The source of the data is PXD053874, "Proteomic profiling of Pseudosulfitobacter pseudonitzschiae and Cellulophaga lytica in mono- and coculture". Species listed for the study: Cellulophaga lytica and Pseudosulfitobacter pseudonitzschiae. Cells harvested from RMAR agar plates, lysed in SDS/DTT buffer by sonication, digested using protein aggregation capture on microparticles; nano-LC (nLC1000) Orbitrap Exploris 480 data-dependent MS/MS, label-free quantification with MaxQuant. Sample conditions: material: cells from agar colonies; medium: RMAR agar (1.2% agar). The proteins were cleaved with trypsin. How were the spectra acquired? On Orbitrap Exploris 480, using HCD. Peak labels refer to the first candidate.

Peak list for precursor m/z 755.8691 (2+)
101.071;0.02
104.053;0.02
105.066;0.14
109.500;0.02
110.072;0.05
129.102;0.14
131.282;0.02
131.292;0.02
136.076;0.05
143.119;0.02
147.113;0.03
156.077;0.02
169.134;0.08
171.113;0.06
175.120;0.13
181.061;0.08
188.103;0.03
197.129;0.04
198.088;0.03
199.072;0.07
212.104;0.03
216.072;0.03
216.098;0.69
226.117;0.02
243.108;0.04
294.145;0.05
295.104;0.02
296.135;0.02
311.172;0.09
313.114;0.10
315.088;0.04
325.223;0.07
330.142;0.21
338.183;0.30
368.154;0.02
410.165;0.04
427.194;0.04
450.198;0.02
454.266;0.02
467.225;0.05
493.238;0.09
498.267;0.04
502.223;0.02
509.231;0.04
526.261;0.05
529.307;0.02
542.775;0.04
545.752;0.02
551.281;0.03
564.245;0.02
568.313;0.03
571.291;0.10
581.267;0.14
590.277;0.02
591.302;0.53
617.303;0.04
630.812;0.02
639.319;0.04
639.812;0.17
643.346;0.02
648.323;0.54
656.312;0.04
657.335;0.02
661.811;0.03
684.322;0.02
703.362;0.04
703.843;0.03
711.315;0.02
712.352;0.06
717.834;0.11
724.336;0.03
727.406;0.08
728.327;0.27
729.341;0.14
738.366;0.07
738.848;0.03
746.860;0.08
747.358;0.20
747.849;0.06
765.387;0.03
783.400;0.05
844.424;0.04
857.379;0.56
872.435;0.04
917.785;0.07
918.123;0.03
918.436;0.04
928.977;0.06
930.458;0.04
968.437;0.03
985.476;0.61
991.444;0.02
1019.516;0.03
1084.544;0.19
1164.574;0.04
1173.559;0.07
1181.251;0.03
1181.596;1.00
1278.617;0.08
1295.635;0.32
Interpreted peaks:
- 101.07: immonium Q
- 136.08: immonium Y
- 169.13: int PV-CO
- 175.12: y1+
- 188.10: a2+
- 197.13: int PV
- 198.09: b2-H2O+
- 199.07: b2-NH3+
- 212.10: int NP
- 216.10: b2+
- 243.11: int QN
- 311.17: int NPV
- 313.11: b3-NH3+
- 325.22: int PVK
- 330.14: b3+
- 338.18: y2+
- 410.17: b4-NH3+
- 427.19: b4+
- 450.20: y3-NH3+
- 454.27: int PVKE
- 467.23: y3+
- 493.24: y7++
- 498.27: a5+
- 509.23: b5-NH3+
- 526.26: b5+
- 542.78: y8++
- 564.25: y4-NH3+
- 581.27: y4+
- 591.30: y9++
- 639.32: y10-H2O++
- 639.81: y10-NH3++
- 648.32: y10++
- 703.84: y11-NH3++
- 711.32: y5-NH3+
- 712.35: y11++
- 746.86: precursor-H2O++
- 747.36: precursor-NH3++
- 765.39: b7-H2O+
- 783.40: b7+
- 857.38: y6+
- 985.48: y7+
- 1084.54: y8+
- 1164.57: y9-NH3+
- 1173.56: b10+
- 1181.60: y9+
- 1278.62: y10-NH3+
- 1295.64: y10+
Top candidate: SQNPVKEFNEYR
Posterior probability: 0.99
PTMs: none
Elemental formula: C66H99N19O22
Monoisotopic mass: 1509.7212 Da
Error: +1.6 ppm
Bond coverage: 11 of 11
Measured neutral mass: 1509.724 Da
Stretches of unproven order: none